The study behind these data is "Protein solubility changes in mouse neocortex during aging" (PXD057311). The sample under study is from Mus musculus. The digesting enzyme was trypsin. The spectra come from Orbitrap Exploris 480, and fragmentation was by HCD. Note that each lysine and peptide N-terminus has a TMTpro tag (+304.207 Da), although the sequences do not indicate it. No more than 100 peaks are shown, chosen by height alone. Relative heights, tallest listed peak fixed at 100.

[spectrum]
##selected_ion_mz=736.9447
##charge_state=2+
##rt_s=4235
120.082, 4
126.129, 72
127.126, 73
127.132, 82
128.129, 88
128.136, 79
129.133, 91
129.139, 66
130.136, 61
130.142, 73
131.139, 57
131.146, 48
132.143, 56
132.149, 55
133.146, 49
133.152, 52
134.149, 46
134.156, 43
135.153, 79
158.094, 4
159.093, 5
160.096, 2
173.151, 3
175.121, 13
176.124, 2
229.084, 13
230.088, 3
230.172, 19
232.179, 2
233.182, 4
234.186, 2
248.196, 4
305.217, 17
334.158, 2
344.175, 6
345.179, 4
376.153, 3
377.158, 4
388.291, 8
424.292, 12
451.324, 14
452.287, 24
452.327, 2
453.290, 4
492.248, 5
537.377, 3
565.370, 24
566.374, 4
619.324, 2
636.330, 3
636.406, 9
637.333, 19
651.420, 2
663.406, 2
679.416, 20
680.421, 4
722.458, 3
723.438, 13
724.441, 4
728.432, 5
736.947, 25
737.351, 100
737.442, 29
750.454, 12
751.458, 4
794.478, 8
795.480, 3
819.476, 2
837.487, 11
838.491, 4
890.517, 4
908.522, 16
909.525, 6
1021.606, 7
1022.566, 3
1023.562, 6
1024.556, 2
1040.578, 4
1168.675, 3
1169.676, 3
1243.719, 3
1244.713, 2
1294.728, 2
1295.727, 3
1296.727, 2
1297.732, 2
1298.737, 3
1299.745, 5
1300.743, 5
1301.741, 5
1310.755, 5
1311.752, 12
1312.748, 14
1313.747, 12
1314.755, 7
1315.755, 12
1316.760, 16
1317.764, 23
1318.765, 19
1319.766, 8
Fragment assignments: tag reporter = 129.133 | tag reporter = 128.129 | tag reporter = 127.132 | tag reporter = 128.136 | tag reporter = 135.153 | tag reporter = 127.126 | tag reporter = 130.142 | tag reporter = 126.129 | tag reporter = 129.139 | tag reporter = 130.136 | tag reporter = 131.139 | tag reporter = 132.143 | tag reporter = 132.149 | tag reporter = 133.152 | tag reporter = 133.146 | tag reporter = 131.146 | tag reporter = 134.149 | tag reporter = 134.156 | precursor^2+ isotope = 737.442 | precursor^2+ = 736.947 | b1 = 452.287 | b2 = 565.370 | b3 = 679.416 | whole tag = 305.217 | b6 = 908.522 | y1 = 451.324 | y4 = 723.438 | b4 = 750.454 | a1 = 424.292 | b5 = 837.487 | y3 = 636.406 | y5 = 794.478 | y7 = 1021.606 | b6 isotope = 909.525 | precursor-17^2+ = 728.432 | imm. F = 120.082 | y4 isotope = 724.441 | b2 isotope = 566.374 | b3 isotope = 680.421 | b5 isotope = 838.491 | b1 isotope = 453.290 | b4 isotope = 751.458 | b6-18 = 890.517 | b7 = 1022.566 | a4 = 722.458 | a2 = 537.377 | y5 isotope = 795.480 | a3 = 651.420 | y1 isotope = 452.327 | b5-18 = 819.476
Assignment: FLNASANK, 99%
Formula: C54[13C]14H111N13[15N]4O18
Precursor error: +7.1 ppm
Bonds covered: 7 of 7
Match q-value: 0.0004
Source protein: PH domain leucine-rich repeat-containing protein phosphatase 1 (Phlpp1, Q8CHE4)
Protein positions: 946-953
Taxon: Mus musculus
Measured neutral mass: 1471.875 Da
Stretches of unproven order: none